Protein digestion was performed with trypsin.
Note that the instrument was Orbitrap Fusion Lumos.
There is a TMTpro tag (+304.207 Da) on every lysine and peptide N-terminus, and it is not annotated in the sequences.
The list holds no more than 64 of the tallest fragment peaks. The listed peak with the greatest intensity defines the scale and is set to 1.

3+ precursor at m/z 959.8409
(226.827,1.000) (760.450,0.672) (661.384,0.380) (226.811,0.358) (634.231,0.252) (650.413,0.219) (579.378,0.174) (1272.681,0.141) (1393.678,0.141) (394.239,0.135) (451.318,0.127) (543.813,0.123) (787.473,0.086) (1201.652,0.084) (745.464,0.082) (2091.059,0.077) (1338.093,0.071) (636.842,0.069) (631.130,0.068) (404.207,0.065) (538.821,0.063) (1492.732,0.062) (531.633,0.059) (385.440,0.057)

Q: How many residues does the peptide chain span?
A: 20 residues long.

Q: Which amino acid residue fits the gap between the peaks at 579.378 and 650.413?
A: The peaks are 71.035 apart, matching alanine (A) with residue mass 71.037.

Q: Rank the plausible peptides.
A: QLDVPYEEDVIAN(+0.98)ADIHAQK
Estimated probability: 0.98
Next best: none found

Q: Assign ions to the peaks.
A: 760.450 is b4, 661.384 is b3, 634.231 is int(PYEED), 650.413 is y3, 579.378 is y2, 1272.681 is y9, 1393.678 is b9, 394.239 is y4++, 451.318 is y1, 543.813 is y7++, 787.473 is y4, 1201.652 is y8, 2091.059 is b16, 636.842 is y9++, 1492.732 is b10